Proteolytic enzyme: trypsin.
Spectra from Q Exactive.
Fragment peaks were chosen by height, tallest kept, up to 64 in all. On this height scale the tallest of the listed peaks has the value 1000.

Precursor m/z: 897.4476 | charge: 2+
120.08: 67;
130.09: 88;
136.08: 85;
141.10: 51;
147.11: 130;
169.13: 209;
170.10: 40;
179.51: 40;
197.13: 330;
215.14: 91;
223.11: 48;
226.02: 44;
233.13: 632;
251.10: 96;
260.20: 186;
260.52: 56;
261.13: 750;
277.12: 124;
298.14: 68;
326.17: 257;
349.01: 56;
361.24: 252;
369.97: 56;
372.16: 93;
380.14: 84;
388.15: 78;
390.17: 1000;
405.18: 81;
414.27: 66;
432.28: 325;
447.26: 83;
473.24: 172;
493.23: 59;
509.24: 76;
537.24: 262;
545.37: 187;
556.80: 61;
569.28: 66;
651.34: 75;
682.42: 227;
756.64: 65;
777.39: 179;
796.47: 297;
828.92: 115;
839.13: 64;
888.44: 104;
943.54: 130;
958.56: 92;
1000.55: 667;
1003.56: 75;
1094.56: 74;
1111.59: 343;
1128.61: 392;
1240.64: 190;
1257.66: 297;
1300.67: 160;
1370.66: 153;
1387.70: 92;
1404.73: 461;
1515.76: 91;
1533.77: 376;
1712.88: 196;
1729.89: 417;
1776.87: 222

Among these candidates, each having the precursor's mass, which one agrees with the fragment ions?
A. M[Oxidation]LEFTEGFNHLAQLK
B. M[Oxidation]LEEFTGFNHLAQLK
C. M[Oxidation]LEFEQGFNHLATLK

Option C. Per candidate, the matched b and y ions number 8 for A, 7 for B and 16 for C.

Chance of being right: 99%
Identified fragments:
  120.08 imm. F
  130.09 y1-NH3
  147.11 y1
  197.13 b2-CH4SO
  215.14 int(TL)
  233.13 a2
  260.20 y2
  261.13 b2
  277.12 int(EF)
  326.17 b3-CH4SO
  361.24 y3
  372.16 b3-H2O
  390.17 b3
  405.18 int(FEQ)
  414.27 y4-H2O
  432.28 y4
  473.24 b4-CH4SO
  509.24 a4
  537.24 b4
  545.37 y5
  682.42 y6
  796.47 y7
  888.44 parent-H2O^2+
  943.54 y8
  1000.55 y9
  1111.59 y10-NH3
  1128.61 y10
  1240.64 y11-NH3
  1257.66 y11
  1387.70 y12-NH3
  1404.73 y12
  1515.76 y13-H2O
  1533.77 y13